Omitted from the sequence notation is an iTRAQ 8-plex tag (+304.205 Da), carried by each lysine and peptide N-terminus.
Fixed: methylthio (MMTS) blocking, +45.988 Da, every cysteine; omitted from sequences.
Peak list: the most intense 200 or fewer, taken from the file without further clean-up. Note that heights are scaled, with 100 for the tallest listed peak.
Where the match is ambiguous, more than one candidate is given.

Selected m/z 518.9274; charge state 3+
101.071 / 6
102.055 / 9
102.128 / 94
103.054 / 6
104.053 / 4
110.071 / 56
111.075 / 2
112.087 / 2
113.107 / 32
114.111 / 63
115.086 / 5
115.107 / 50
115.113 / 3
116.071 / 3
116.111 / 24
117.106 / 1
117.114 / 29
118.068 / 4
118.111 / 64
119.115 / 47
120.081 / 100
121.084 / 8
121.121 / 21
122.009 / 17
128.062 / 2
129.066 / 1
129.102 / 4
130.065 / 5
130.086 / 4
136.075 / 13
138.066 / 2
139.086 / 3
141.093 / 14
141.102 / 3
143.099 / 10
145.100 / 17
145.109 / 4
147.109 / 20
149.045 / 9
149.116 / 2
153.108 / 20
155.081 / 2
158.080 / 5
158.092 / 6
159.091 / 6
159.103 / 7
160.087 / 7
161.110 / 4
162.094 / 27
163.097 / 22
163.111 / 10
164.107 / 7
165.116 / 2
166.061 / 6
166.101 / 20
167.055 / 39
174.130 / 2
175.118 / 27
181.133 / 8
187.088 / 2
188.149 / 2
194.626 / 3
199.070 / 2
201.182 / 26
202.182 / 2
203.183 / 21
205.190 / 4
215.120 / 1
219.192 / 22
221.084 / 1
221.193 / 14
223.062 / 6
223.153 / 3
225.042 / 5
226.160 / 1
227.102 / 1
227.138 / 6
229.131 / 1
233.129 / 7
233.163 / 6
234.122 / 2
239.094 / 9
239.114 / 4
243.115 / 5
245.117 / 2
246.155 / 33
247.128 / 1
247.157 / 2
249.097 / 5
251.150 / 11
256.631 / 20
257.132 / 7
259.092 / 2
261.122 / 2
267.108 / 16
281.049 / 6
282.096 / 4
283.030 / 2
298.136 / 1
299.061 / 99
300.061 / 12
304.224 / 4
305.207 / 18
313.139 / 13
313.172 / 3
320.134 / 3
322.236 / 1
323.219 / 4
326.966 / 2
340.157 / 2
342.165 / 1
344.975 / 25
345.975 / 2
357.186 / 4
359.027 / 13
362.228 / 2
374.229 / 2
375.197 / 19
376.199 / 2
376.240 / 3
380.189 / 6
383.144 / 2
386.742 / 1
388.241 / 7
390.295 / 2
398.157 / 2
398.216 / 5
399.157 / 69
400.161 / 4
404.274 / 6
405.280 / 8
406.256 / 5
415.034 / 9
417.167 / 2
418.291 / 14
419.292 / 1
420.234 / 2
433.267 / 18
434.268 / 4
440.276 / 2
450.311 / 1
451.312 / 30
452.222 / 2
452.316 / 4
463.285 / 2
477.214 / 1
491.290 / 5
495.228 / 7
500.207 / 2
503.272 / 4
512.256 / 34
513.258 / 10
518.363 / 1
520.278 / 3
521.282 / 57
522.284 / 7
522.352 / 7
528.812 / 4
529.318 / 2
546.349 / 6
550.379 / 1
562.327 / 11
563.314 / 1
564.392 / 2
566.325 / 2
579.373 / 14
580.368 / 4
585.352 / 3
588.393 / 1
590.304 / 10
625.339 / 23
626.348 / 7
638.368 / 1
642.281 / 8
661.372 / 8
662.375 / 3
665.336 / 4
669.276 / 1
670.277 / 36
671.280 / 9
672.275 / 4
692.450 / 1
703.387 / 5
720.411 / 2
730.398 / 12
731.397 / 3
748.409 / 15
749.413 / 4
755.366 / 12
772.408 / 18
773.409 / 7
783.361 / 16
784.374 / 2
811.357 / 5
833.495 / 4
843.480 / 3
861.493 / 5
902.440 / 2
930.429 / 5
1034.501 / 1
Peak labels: 175.118 (y1); 246.155 (y2); 375.197 (y3); 512.256 (y4); 256.631 (y4^2); 625.339 (y5); 313.172 (y5^2); 772.408 (y6); 406.256 (b1); 521.282 (b2); 670.277 (b3); 783.361 (b4); 930.429 (b5); 158.092 (y1-NH3); 229.131 (y2-NH3); 357.186 (y3-H2O); 495.228 (y4-NH3); 503.272 (b2-H2O); 642.281 (a3); 755.366 (a4); 902.440 (a5); 380.189 (internal IHE); 398.216 (internal FIH); 102.055 (Imm-E); 110.071 (Imm-H); 112.087 (Imm-R-NH3); 113.107 (reporter ion); 114.111 (reporter ion); 115.107 (reporter ion); 115.113 (reporter ion); 116.111 (reporter ion); 117.106 (reporter ion); 117.114 (reporter ion); 118.111 (reporter ion); 119.115 (reporter ion); 121.121 (reporter ion); 111.075 (Imm-H isotope); 247.157 (y2 isotope); 257.132 (y4^2 isotope); 376.199 (y3 isotope); 513.258 (y4 isotope); 522.284 (b2 isotope); 626.348 (y5 isotope); 671.280 (b3 isotope); 773.409 (y6 isotope)
Putative IDs:
* TDCLFIHEAR (prob. 0.99)
Molecular formula: C60[13C]7H107N18[15N]O19S2 | Precursor mass error: -2.2 ppm | Share of listed intensity explained: 38% | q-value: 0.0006 | Protein: Warthog protein 1 (wrt-1, A0A0V1G265) | Protein's organism: Trichinella pseudospiralis | Measured neutral mass: 1553.760 Da

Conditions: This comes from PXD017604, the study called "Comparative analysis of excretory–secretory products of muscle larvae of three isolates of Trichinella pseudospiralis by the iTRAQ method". Derived from Trichinella pseudospiralis. Conditions of this sample: material: excretory-secretory products of muscle larvae; time: muscle larva stage; isolates mixed: USA, Australia, Russia (2 channels each). Proteolytic enzyme: trypsin. The data come from Q Exactive.